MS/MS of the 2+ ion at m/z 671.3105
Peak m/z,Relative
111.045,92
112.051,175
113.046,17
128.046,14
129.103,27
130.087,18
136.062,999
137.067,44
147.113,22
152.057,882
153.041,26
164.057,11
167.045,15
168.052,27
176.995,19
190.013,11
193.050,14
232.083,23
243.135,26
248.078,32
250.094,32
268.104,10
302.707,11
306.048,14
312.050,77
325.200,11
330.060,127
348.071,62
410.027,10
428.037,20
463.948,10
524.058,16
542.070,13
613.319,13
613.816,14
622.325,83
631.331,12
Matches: {"RVSAT[Phospho]PSGSGSGAK": "30%", "RVS[Phospho]ATPSGSGSGAK": "10%", "RVSATPSGS[Phospho]GSGAK": "5%", "RVSATPSGSGS[Phospho]GAK": "5%", "none of these": "50%"}
Positional isomers that this scan does not fully resolve.
Assigned peaks (top candidate): 147.113 y1, 129.103 y1-H2O, 130.087 y1-NH3, 325.200 b3-H2O, 622.325 p-H3PO4^2

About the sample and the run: Sampled organism(s): Neurospora crassa. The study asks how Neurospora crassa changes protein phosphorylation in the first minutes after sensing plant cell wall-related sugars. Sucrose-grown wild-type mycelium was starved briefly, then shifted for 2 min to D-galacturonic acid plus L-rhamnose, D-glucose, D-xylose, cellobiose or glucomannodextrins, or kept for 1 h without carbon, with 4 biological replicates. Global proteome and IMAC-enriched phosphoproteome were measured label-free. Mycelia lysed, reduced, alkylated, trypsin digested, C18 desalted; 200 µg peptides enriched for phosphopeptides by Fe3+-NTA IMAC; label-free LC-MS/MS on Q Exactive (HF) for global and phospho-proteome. Conditions of this sample: strain: FGSC 2489; genotype: wild type; medium: Vogel's salts, pre-grown on 2% sucrose; treatment: D-glucose; dose: 2 mM; time: 2 minute; extract: IMAC phosphopeptide enrichment. Digestion: trypsin.